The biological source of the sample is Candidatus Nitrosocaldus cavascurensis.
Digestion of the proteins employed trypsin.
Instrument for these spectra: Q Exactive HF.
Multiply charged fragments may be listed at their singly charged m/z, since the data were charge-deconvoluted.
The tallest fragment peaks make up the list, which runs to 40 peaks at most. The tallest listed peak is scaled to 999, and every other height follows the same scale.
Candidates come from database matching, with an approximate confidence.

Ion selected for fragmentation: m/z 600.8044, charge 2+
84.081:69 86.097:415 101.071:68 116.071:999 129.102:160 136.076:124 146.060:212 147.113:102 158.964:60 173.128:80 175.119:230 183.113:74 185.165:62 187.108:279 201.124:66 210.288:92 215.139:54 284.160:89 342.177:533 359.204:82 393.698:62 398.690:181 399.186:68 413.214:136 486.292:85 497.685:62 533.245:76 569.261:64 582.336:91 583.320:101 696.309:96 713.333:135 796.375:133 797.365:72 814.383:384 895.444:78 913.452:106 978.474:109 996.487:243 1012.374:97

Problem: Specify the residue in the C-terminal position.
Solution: Proline [P].

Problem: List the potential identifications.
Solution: QGHLNYTVTAP (confident)

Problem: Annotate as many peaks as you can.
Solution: 86.097 immonium L/I, 101.071 a1, 116.071 y1, 136.076 immonium Y, 173.128 int TV-CO, 183.113 int TV-H2O, 187.108 y2, 201.124 int TV, 398.690 b7-H2O++, 399.186 b7-NH3++, 533.245 b5-NH3, 696.309 b6-NH3, 713.333 b6, 796.375 b7-H2O, 797.365 b7-NH3, 814.383 b7, 895.444 b8-H2O, 913.452 b8, 996.487 b9-H2O

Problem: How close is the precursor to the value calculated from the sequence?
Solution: By calculation the m/z is 600.8040, which means an error of +0.6 ppm.

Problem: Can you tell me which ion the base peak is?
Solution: At m/z 116.071 the ion is y1, which denotes the last residue (P), charge 1+.